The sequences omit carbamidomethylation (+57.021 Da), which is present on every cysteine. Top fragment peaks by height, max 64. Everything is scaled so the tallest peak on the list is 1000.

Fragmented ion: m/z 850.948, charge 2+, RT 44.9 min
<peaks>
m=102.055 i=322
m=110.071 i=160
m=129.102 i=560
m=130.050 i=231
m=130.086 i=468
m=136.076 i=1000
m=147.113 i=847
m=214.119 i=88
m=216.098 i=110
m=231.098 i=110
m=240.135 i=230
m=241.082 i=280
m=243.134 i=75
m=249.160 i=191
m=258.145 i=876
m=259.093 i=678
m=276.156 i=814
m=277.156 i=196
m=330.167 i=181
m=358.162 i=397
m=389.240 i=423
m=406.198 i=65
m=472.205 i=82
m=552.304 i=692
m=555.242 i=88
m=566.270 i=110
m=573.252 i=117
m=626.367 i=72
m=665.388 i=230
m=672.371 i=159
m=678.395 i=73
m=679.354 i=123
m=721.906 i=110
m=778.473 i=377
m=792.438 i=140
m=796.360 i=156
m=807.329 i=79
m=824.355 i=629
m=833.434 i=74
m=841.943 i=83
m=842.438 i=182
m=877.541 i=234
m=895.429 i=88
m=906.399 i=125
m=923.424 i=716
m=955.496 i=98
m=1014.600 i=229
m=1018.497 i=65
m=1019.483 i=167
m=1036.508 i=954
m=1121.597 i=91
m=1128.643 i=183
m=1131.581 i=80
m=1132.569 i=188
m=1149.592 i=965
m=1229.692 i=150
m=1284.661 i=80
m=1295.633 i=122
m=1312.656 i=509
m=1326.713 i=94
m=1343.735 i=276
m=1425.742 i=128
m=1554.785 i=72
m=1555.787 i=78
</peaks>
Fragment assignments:
y1: 147.113
y2: 276.156
y3: 389.240
y4: 552.304
y5: 665.388
y6: 778.473
y7: 877.541
y8: 1014.600
y9: 1128.643
y10: 1229.692
y11: 1343.735
y11^2: 672.371
y12^2: 721.906
b1: 130.050
b2: 259.093
b3: 358.162
b4: 472.205
b5: 573.252
b7: 824.355
b8: 923.424
b9: 1036.508
b10: 1149.592
b11: 1312.656
b12: 1425.742
b13: 1554.785
y1-H2O: 129.102
y1-NH3: 130.086
y2-H2O: 258.145
y11-NH3: 1326.713
b2-H2O: 241.082
b5-H2O: 555.242
b7-NH3: 807.329
b8-NH3: 906.399
b9-H2O: 1018.497
b9-NH3: 1019.483
b10-H2O: 1131.581
b10-NH3: 1132.569
b11-NH3: 1295.633
a1: 102.055
a2: 231.098
a3: 330.167
a7: 796.360
a8: 895.429
a10: 1121.597
a11: 1284.661
precursor-H2O^2: 841.943
precursor-NH3^2: 842.438
internal VN: 214.119
internal NT: 216.098
internal IE: 243.134
internal IY-CO: 249.160
internal IY: 277.156
internal YIE: 406.198
immonium H: 110.071
immonium Y: 136.076
b13 iso1: 1555.787
Rank 1: [Formyl]-TEVNTNHVLIYIEK, 55%; alternatively T[Formyl]EVNTNHVLIYIEK, 30%
Localization is not certain.
Protein match: Pregnancy zone protein (Pzp, Q61838) | Taxon: Mus musculus

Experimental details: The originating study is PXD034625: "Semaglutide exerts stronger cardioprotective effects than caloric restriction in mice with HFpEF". Biological source: Mus musculus. The proteins had been digested by trypsin. The fragments were produced by HCD.